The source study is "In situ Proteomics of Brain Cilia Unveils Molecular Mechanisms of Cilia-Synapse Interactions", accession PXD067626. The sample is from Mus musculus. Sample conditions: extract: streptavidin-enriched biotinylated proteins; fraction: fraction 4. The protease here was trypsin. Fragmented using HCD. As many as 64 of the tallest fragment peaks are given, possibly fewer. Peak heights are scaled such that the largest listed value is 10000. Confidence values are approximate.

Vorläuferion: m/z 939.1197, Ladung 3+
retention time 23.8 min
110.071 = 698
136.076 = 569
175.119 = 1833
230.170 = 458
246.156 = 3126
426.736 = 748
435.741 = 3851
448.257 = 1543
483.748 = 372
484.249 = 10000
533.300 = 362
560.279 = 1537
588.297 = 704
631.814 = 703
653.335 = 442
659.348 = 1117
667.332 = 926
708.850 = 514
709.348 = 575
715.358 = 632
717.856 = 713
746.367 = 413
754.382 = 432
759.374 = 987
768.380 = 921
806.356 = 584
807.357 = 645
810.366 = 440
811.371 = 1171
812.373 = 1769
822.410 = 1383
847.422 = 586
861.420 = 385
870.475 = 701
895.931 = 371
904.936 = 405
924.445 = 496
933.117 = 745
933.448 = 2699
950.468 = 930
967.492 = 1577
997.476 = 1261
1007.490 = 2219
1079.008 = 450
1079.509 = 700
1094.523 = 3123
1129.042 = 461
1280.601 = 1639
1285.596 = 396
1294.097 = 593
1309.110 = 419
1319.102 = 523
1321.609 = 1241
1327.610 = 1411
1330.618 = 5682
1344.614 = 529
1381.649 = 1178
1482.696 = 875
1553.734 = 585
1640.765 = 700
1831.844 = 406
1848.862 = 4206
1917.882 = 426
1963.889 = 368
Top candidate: [TMTpro]-NNYRN[Deamidated]AHSATTWSGQYVGGAEAR, confident
Formula: C114[13C]7H180N36[15N]2O40; Calculated monoisotopic mass: 2814.3395 Da; Precursor mass error: -0.8 ppm; Matched intensity: 70%; Backbone bonds with an ion: 16 of 22; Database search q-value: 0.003; Protein: Streptavidin (P22629); Residues: 105-127; Taxon: Streptomyces avidinii; Measured neutral mass: 2814.337 Da; Order not shown by the fragments: N1-N2, Y3-R4, A6-H7, G18-E21
Ion assignments: 110.071 [imm H] | 136.076 [imm Y] | 175.119 [y1] | 246.156 [y2] | 426.736 [b4 2+] | 484.249 [b5 2+] | 533.300 [b2] | 560.279 [y6] | 588.297 [b7 2+] | 631.814 [b8 2+] | 659.348 [y7] | 667.332 [b9 2+] | 708.850 [b10-H2O 2+] | 709.348 [b10-NH3 2+] | 717.856 [b10 2+] | 759.374 [b11-H2O 2+] | 768.380 [b11 2+] | 812.373 [y16-NH3 2+] | 822.410 [y8] | 861.420 [b12 2+] | 895.931 [b13-H2O 2+] | 904.936 [b13 2+] | 924.445 [b14-H2O 2+] | 933.117 [parent-H2O 3+] | 933.448 [b14 2+] | 950.468 [y9] | 967.492 [b5] | 997.476 [b15 2+] | 1007.490 [y10] | 1079.008 [b16 2+] | 1079.509 [b16 2+ isotope] | 1094.523 [y11] | 1280.601 [y12] | 1285.596 [b21 2+] | 1381.649 [y13] | 1482.696 [y14] | 1553.734 [y15] | 1640.765 [y16] | 1831.844 [y18-NH3] | 1848.862 [y18] | 1963.889 [y19]